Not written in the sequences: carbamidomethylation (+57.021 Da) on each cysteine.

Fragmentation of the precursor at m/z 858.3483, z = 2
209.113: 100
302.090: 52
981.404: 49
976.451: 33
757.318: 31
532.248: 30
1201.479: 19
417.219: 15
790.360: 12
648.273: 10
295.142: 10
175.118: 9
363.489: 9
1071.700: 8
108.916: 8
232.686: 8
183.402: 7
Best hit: SDPSQGYGGGYN[Deamidated]DGQGR, probability 0.85; or other, probability 0.15
Observed mass: 1714.682 Da
Order not shown by the fragments: S1-D2, P3-Q5, G6-Y7, G8-N12, G14-G16
Peak assignments:
175.118  y1
417.219  y4
532.248  y5
757.318  y15++
981.404  y10
1201.479  y12

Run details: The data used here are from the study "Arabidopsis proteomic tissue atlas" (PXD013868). Source organism: Arabidopsis thaliana. Recorded for this sample: strain: Columbia-0; genotype: wild type. Proteins were proteolysed with trypsin. Spectra from Q Exactive HF, fragmentation method HCD.